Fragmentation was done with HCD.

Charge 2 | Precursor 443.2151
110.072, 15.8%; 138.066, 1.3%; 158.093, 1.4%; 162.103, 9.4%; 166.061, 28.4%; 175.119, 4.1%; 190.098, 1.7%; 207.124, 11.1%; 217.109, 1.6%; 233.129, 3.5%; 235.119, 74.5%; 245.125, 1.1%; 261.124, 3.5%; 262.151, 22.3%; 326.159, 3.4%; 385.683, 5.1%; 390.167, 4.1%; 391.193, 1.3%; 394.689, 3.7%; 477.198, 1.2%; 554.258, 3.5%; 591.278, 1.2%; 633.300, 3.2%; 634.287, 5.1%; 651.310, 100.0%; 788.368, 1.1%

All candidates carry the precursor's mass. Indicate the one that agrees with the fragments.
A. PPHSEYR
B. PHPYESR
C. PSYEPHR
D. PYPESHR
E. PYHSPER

PHPYESR (B). For the b and y ions, the match counts are 4 for A, 9 for B, 4 for C, 4 for D and 4 for E.

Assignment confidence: near certain
Interpreted peaks: 110.07 is imm. H, 158.09 is y1-NH3+, 175.12 is y1+, 207.12 is a2+, 217.11 is b2-H2O+, 233.13 is internal-PY-CO, 235.12 is b2+, 245.13 is y2-NH3+, 261.12 is internal-PY, 262.15 is y2+, 326.16 is y5++, 385.68 is y6-H2O++, 390.17 is internal-PYE, 391.19 is y3+, 394.69 is y6++, 477.20 is internal-PYES, 554.26 is y4+, 633.30 is y5-H2O+, 634.29 is y5-NH3+, 651.31 is y5+, 788.37 is y6+